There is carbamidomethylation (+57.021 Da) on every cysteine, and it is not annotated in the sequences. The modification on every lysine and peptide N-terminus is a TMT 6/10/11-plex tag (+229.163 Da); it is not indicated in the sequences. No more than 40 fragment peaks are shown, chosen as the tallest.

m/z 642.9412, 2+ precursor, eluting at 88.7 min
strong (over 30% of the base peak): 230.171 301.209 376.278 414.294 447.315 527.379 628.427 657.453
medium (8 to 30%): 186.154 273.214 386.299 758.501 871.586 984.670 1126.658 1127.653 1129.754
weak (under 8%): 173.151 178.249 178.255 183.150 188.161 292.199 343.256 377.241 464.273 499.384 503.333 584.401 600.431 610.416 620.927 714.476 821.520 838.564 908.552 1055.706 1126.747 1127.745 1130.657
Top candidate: AIITPIAK, 99%
Modifications: only the fixed ones; Molecular formula: C55[13C]8H111N11[15N]2O14; Precursor error: +7.5 ppm; Explained intensity: 77%; Taxon: Desulfitobacterium hafniense; Order not shown by the fragments: P5-I6
Identified fragments:
y1 376.28
y2 447.32
y4 657.45
y5 758.50
y6 871.59
y7 984.67
b1 301.21
b2 414.29
b3 527.38
b4 628.43
b6 838.56
b4-H2O 610.42
a1 273.21
a2 386.30
a3 499.38
a4 600.43
cleaved tag 230.17

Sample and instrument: Sample: Desulfitobacterium hafniense DCB-2. Sample details: strain: DCB-2; material: cells; extract: OFF-Gel peptide fraction; fraction: 12. Protease used: trypsin. Recorded with HCD fragmentation (instrument: Orbitrap Fusion Lumos).